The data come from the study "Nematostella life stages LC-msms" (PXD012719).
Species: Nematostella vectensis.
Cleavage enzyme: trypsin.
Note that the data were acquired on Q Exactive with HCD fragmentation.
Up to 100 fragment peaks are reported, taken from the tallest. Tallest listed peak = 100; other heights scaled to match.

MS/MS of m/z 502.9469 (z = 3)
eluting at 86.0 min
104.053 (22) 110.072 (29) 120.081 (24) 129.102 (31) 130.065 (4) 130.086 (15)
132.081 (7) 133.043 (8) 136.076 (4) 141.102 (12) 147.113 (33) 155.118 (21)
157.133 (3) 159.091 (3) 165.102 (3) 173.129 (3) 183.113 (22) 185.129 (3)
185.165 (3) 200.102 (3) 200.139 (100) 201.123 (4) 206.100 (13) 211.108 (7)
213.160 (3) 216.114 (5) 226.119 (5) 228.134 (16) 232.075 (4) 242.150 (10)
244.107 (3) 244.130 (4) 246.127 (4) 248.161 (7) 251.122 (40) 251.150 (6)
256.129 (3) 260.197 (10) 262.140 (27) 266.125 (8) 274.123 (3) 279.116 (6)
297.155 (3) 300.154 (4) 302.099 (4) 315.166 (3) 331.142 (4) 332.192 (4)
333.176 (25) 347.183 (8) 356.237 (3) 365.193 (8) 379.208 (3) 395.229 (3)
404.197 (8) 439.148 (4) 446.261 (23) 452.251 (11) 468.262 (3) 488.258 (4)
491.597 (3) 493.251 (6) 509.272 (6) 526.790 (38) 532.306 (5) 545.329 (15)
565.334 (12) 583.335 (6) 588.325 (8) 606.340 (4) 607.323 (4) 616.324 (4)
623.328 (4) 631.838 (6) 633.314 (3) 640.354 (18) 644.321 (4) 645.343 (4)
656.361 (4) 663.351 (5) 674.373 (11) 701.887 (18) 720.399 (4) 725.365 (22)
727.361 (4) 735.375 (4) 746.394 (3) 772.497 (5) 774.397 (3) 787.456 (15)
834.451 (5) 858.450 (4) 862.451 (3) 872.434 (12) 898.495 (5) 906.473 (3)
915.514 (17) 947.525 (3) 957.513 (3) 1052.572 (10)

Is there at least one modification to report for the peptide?
No modifications to list.

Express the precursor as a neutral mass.
1505.819 Da. Working: subtract the proton mass 1.00728 from the m/z, then multiply by 3.

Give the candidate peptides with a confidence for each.
1. NINIHQLEVLADK 99%

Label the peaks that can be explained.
{"110.072": "H immonium", "129.102": "y1-H2O", "130.086": "y1-NH3", "147.113": "y1", "157.133": "internal LA-CO", "185.129": "internal LA", "185.165": "internal VL-CO", "200.139": "a2", "211.108": "b2-NH3", "213.160": "internal VL", "228.134": "b2", "242.150": "internal QL", "244.130": "y2-H2O", "251.150": "internal IH", "262.140": "y2", "266.125": "internal HQ", "300.154": "internal LAD", "315.166": "y3-H2O", "333.176": "y3", "365.193": "internal NIH", "379.208": "internal IHQ", "446.261": "y4", "493.251": "internal NIHQ", "526.790": "y9++", "545.329": "y5", "583.335": "y10++", "631.838": "y11-NH3++", "640.354": "y11++", "656.361": "y6-H2O", "674.373": "y6", "787.456": "y7", "898.495": "y8-NH3", "915.514": "y8", "1052.572": "y9"}

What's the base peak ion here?
The peak at m/z 200.139 belongs to a2, i.e. the first 2 residues (NI), charge 1+, minus CO.

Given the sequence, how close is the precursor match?
The m/z calculates to 502.9473, so the error is -0.9 ppm.

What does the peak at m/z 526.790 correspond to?
It is y9++ at m/z 526.790: the last 9 residues (HQLEVLADK), charge 2+.